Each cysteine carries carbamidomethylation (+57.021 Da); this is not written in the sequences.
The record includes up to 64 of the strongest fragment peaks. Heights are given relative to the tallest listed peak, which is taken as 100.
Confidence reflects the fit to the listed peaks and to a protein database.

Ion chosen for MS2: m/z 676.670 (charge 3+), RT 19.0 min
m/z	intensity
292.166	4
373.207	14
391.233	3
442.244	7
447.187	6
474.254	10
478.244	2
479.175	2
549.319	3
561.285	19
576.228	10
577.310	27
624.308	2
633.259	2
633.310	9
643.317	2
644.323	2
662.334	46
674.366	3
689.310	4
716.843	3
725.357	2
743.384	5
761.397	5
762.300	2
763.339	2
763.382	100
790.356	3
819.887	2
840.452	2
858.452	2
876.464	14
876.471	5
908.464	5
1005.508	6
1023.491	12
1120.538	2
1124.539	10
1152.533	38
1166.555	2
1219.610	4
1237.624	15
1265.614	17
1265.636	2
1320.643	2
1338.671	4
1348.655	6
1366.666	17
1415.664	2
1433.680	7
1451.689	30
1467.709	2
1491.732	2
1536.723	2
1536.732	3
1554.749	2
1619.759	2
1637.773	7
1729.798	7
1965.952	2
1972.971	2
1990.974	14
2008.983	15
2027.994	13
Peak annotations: y3 373.207, y4 474.254, y5 561.285, y6 662.334, y7 763.382, y8 876.464, y9 1005.508, y10 1120.538, y13 1451.689, y14 1637.773, b2 292.166, b3 391.233, b4 577.310, b5 674.366, b6 761.397, b7 908.464, b8 1023.491, b9 1152.533, b10 1265.614, b10²⁺ 633.310, b11 1366.666, b12 1467.709, b13 1554.749, y6-H2O 644.323, y8-H2O 858.452, y13-H2O 1433.680, y14-H2O 1619.759, b6-H2O 743.384, b10-H2O²⁺ 624.308, b11-H2O 1348.655, b12-H2O²⁺ 725.357, b13-H2O 1536.732, b14-NH3²⁺ 819.887, a4 549.319, a9 1124.539, a10 1237.624, a11 1338.671, precursor 2027.994, int. PSFD 447.187, int. SFDE 479.175, int. PSFDE 576.228, int. PSFDEI 689.310
First choice: YKVWPSFDEITTSTPEK (confidence 0.99)
Modified residues: none; Calculated monoisotopic mass: 2026.9888 Da; Explained intensity: 85%; Backbone bonds with an ion: 13 of 16; Source protein: Large ribosomal subunit protein uL2 (rplB, B2UMT7); Position in protein: 15-31; Protein's organism: Akkermansia muciniphila; Neutral mass: 2026.988 Da; Residues the ladder does not order: Y1-K2, P15-K17

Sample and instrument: The sample was sourced from Akkermansia muciniphila ATCC BAA-835. The sample: strain: ATCC BAA-835; treatment: monoculture; medium: BHI base medium; material: cell pellet; time: 24 h. The peptides result from digestion with trypsin. Mass spectrometer: timsTOF Pro.